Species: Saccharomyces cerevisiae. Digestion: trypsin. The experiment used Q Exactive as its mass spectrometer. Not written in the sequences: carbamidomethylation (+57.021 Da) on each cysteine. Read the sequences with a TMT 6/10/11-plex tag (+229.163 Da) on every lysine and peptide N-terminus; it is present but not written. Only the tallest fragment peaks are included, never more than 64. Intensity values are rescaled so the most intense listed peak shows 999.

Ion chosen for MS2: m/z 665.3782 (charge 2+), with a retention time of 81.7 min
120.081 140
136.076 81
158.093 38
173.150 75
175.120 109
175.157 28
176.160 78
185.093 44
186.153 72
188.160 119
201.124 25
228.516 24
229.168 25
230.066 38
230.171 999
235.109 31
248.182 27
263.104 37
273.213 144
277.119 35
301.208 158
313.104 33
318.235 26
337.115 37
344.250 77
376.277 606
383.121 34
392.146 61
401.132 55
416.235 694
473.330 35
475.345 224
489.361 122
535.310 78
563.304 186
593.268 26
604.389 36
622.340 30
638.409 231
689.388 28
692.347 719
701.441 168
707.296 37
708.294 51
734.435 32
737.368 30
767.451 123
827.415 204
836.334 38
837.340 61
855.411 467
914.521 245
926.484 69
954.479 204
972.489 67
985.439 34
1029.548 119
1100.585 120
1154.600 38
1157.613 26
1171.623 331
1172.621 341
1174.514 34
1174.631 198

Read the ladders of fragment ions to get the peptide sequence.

The precursor sits at m/z 665.3782 with charge 2+, so the neutral mass is 1328.742 Da.

y ladder as read from the C-terminus, with water plus a proton (19.018) as the base:
y1 376.277: +357.259 = K(+229.16)
y2 475.345: +99.068 = V
y3 638.409: +163.064 = Y
y4 767.451: +129.042 = E
y5 914.521: +147.070 = F
y6 1029.548: +115.027 = D
Gap between the last y ion and the whole peptide (MH+): 300.20 = A with the terminal +229.16

b ions: N-terminus first, starting mass one proton (1.007):
b1 301.208: +300.201 = A with the terminal +229.16
b2 416.235: +115.027 = D
b3 563.304: +147.069 = F
b4 692.347: +129.043 = E
b5 855.411: +163.064 = Y
b6 954.479: +99.068 = V
Taking water and the last b ion from MH+ leaves 357.26 = K(+229.16)

Matched to ADFEYVK, 1328.738 Da calc.

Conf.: almost certain, 99%
What each peak is:
120.081 immonium F
136.076 immonium Y
230.171 tag ion
235.109 DF-CO internal
263.104 DF internal
273.213 a1
277.119 FE internal
301.208 b1
376.277 y1
392.146 DFE internal
416.235 b2
475.345 y2
535.310 a3
563.304 b3
638.409 y3
692.347 b4
767.451 y4
827.415 a5
855.411 b5
914.521 y5
926.484 a6
954.479 b6
1029.548 y6